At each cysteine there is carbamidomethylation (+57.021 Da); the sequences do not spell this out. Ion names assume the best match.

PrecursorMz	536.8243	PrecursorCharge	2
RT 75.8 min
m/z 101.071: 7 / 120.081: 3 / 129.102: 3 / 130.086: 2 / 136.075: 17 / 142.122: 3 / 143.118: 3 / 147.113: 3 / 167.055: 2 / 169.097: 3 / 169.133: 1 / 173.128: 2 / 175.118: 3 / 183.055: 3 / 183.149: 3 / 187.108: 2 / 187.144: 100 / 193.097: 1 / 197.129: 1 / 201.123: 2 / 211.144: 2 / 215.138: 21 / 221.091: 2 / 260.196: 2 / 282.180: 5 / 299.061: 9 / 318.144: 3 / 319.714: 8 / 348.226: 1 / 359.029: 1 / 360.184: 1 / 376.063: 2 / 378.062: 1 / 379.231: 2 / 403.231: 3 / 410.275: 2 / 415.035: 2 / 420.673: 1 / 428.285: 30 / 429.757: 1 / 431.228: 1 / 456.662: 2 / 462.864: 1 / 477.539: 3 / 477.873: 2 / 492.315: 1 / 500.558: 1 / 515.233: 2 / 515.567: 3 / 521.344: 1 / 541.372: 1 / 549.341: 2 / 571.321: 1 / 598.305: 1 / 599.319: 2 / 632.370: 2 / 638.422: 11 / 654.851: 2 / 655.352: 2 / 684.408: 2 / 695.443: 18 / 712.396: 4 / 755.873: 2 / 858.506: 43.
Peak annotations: y1+ = 147.11 | y2+ = 260.20 | y4+ = 428.29 | y5+ = 541.37 | y6+ = 638.42 | y6++ = 319.71 | y7+ = 695.44 | y7++ = 348.23 | y8+ = 858.51 | y8++ = 429.76 | b2+ = 215.14 | y1-H2O+ = 129.10 | y1-NH3+ = 130.09 | y4-H2O+ = 410.28 | b2-H2O+ = 197.13 | a2+ = 187.14 | internal PA = 169.10 | internal PL-CO = 183.15 | internal YG-CO = 193.10 | internal PL = 211.14 | internal YG = 221.09 | internal LPA = 282.18 | internal YGP = 318.14 | internal PLPA = 379.23 | internal IYGP = 431.23 | internal PLPAL = 492.32 | immonium Y = 136.08
Match: TIYGPLPALK
Confidence in the match: 0.99
Alternative assignments: nothing close
Elemental formula: C52H85N11O13
Mass error: +1.1 ppm
Share of listed intensity explained: 77%
Backbone bonds with an ion: 7 of 9
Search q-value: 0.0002
Observed mass: 1071.634 Da
Stretches of unproven order: T1-I2, P7-A8

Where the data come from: The sample comes from Marchantia polymorpha. Sample conditions: run type: fraction series; material: thallus with rhizoids; pooled conditions: Tak-1, Tak-2, Mpfer-1, Mpmri-1; extract: strong cation exchange fractionation; fraction: SCX fraction 6. Digestion protease: trypsin. MS2 spectra: HCD, acquired on Q Exactive Plus.